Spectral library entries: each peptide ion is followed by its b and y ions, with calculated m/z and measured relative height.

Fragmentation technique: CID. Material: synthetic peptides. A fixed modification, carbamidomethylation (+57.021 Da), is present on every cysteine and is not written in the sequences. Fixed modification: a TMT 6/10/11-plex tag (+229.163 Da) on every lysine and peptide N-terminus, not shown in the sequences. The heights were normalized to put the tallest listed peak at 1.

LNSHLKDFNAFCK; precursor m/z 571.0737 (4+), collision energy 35
  268.657,0.04 y2++
  341.198,0.07 b4++
  342.191,0.05 y3++
  376.276,0.14 y1
  377.710,0.03 y4++
  384.582,0.06 b6+++
  397.740,0.03 b5++
  422.924,0.29 b7+++
  457.297,0.01 b2
  471.947,0.10 b8+++
  509.961,0.63 b9+++
  534.302,1.00 y9+++
  536.306,0.44 y2
  544.329,0.05 b3
  576.369,0.05 b6++
  582.663,0.24 b11+++
  633.882,0.07 b7++
  636.006,0.11 b12+++
  681.388,0.03 b4
  683.375,0.18 y3
  707.416,0.04 b8++
  744.408,0.07 y8++
  754.412,0.06 y4
  764.438,0.09 b9++
  799.956,0.16 b10++
  800.950,0.09 y9++
  868.455,0.03 y5
  869.479,0.02 y10++
  873.491,0.06 b11++
  1015.523,0.02 y6

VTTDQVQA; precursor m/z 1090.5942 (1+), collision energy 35
  329.239,0.04 b1
  430.286,0.05 b2
  531.334,0.07 b3
  646.361,1.00 b4
  762.363,0.02 y7
  774.419,0.79 b5
  873.488,0.90 b6
  1001.547,0.71 b7

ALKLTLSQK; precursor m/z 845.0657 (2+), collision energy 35
  301.207,0.13 b1
  376.276,0.55 y1
  414.291,0.25 b2
  459.795,0.01 y6++
  493.344,0.06 b5++
  504.334,0.38 y2
  549.886,0.06 b6++
  591.366,0.90 y3
  593.402,0.13 b7++
  638.424,0.31 y7++
  657.431,0.18 b8++
  694.966,1.00 y8++
  704.450,0.54 y4
  771.549,0.99 b3
  805.498,0.81 y5
  884.633,0.57 b4
  918.582,0.88 y6
  985.681,0.42 b5
  1098.765,0.63 b6
  1185.797,0.40 b7
  1275.840,0.49 y7
  1313.856,0.43 b8
  1388.924,0.31 y8

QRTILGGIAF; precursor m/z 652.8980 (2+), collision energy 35
  237.123,0.05 y2
  358.229,0.02 b1
  407.229,0.05 y4
  421.276,0.08 b5++
  449.787,0.05 b6++
  464.250,0.05 y5
  478.298,0.54 b7++
  514.330,0.06 b2
  534.840,0.90 b8++
  570.359,1.00 b9++
  577.334,0.02 y6
  615.378,0.02 b3
  728.462,0.05 b4
  841.546,0.08 b5
  898.567,0.04 b6
  947.567,0.04 y9
  955.589,0.20 b7
  1068.673,0.15 b8
  1139.710,0.04 b9

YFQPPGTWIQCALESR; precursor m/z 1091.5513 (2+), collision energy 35
  391.194,0.02 y3
  393.234,0.20 b1
  540.302,0.29 b2
  575.315,0.03 y5
  660.822,0.02 y11++
  668.361,0.86 b3
  709.348,0.02 y12++
  735.345,0.07 y6
  757.875,0.18 y13++
  765.413,0.03 b4
  863.404,0.06 y7
  895.438,0.01 y15++
  919.488,0.08 b6
  976.488,0.10 y8
  1020.535,0.10 b7
  1162.567,0.11 y9
  1206.615,0.05 b8
  1263.615,0.04 y10
  1319.699,0.06 b9
  1320.636,0.10 y11
  1417.689,0.19 y12
  1447.757,0.04 b10
  1514.742,1.00 y13
  1607.788,0.03 b11
  1642.801,0.06 y14
  1678.825,0.03 b12
  1789.869,0.09 y15
  1920.952,0.05 b14

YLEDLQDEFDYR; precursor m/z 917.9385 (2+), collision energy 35
  338.182,0.56 y2
  393.234,0.10 b1
  506.318,0.07 b2
  600.278,0.07 y4
  635.360,0.12 b3
  729.320,0.40 y5
  750.387,0.66 b4
  844.347,0.05 y6
  863.471,0.11 b5
  972.406,0.04 y7
  991.530,0.10 b6
  1085.490,0.53 y8
  1106.557,0.56 b7
  1200.517,0.14 y9
  1235.599,0.17 b8
  1329.559,0.09 y10
  1382.668,0.04 b9
  1442.643,0.11 y11
  1497.695,1.00 b10
  1660.758,0.04 b11

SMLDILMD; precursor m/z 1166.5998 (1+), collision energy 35
  448.243,0.06 b2
  561.327,0.09 b3
  676.354,0.97 b4
  789.438,0.62 b5
  902.522,1.00 b6
  1033.562,0.64 b7

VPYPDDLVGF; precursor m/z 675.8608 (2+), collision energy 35
  223.108,0.14 y2
  322.176,0.18 y3
  329.239,0.32 b1
  435.260,0.09 y4
  550.287,0.18 y5
  589.355,0.73 b3
  665.314,0.05 y6
  762.367,0.50 y7
  801.434,0.09 b5
  916.461,0.36 b6
  1022.483,0.36 y9
  1029.545,1.00 b7
  1128.614,0.41 b8
  1185.635,0.18 b9

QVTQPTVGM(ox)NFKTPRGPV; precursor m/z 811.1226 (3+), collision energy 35
  358.229,0.42 b1
  428.262,0.02 y4
  457.297,0.35 b2
  492.314,0.07 y7++
  525.314,0.44 y5
  558.345,0.25 b3
  565.848,0.11 y8++
  622.869,0.16 y9++
  626.362,0.25 y6
  686.403,1.00 b4
  696.387,0.04 y10++
  724.898,0.15 y11++
  824.956,0.04 y13++
  873.482,0.60 y14++
  884.504,0.18 b6
  903.503,0.22 b12++
  937.511,0.13 y15++
  954.027,0.36 b13++
  983.620,0.40 y7
  988.035,0.53 y16++
  1002.553,0.04 b14++
  1037.569,0.58 y17++
  1040.594,0.11 b8
  1130.688,0.20 y8
  1157.641,0.02 b17++
  1244.731,0.09 y9
  1448.788,0.09 y11
  1745.957,0.04 y14

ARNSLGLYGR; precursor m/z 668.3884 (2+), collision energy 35
  395.204,0.33 y3
  414.748,0.50 b6++
  457.308,0.50 b2
  471.290,0.67 b7++
  508.288,0.33 y4
  518.288,0.83 y9++
  552.822,0.83 b8++
  565.309,0.33 y5
  571.351,0.33 b3
  581.333,1.00 b9++
  658.383,0.50 b4
  678.393,0.17 y6
  765.425,0.50 y7
  828.489,0.33 b6
  879.468,0.83 y8
  941.573,0.33 b7
  1104.636,0.33 b8
  1161.658,0.67 b9

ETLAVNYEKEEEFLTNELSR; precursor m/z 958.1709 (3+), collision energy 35
  359.213,0.28 b1
  360.188,0.06 y6++
  375.235,0.18 y3
  416.730,0.07 y7++
  460.260,0.14 b2
  490.264,0.05 y8++
  504.278,0.09 y4
  554.785,0.03 y9++
  573.345,0.22 b3
  618.321,0.12 y5
  619.307,0.07 y10++
  644.382,0.50 b4
  683.828,0.07 y11++
  719.368,0.24 y6
  743.450,0.41 b5
  753.932,0.51 b9++
  818.453,0.65 b10++
  832.452,0.26 y7
  857.493,0.31 b6
  862.457,1.00 y12++
  882.975,0.80 b11++
  926.978,0.39 y13++
  947.496,0.78 b12++
  979.521,0.43 y8
  1008.510,0.33 y14++
  1020.556,0.58 b7
  1065.531,0.45 y15++
  1077.572,0.65 b14++
  1108.563,0.43 y9
  1115.065,0.25 y16++
  1128.096,0.26 b15++
  1149.599,0.32 b8
  1150.584,0.71 y17++
  1185.117,0.37 b16++
  1207.126,0.33 y18++
  1237.606,0.37 y10
  1249.639,0.65 b17++
  1257.650,0.83 y19++
  1306.181,0.20 b18++
  1349.697,0.94 b19++
  1366.649,0.26 y11
  1506.857,0.02 b9
  1723.906,0.04 y12
  1893.985,0.01 b12

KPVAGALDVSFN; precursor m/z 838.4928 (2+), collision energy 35
  491.826,0.10 b6++
  548.368,0.09 b7++
  587.428,0.22 b1
  605.882,1.00 b8++
  655.416,0.71 b9++
  684.481,0.02 b2
  698.932,0.60 b10++
  772.466,0.11 b11++
  783.549,0.06 b3
  854.586,0.05 b4
  893.436,0.01 y9
  911.608,0.02 b5
  982.645,0.07 b6
  1089.557,0.07 y11
  1095.729,0.07 b7
  1210.756,0.07 b8
  1309.824,0.05 b9
  1396.856,0.03 b10

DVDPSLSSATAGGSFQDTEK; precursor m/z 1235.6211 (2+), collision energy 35
  345.197,0.02 b1
  376.276,0.04 y1
  444.266,0.05 b2
  505.318,0.02 y2
  559.292,0.98 b3
  606.366,0.23 y3
  721.393,0.03 y4
  743.377,0.03 b5
  849.452,0.05 y5
  856.461,0.08 b6
  943.493,0.04 b7
  956.479,0.03 y17++
  996.520,0.05 y6
  1030.525,0.06 b8
  1083.552,0.10 y7
  1101.562,0.07 b9
  1140.573,0.07 y8
  1197.595,0.24 y9
  1202.610,0.19 b10
  1268.632,0.14 y10
  1273.647,0.10 b11
  1330.669,0.03 b12
  1369.680,0.12 y11
  1387.690,0.03 b13
  1440.717,0.08 y12
  1474.722,0.01 b14
  1527.749,0.11 y13
  1614.781,0.18 y14
  1621.791,0.02 b15
  1727.865,0.04 y15
  1749.849,0.03 b16
  1814.897,0.01 y16
  1864.876,0.15 b17
  1911.950,1.00 y17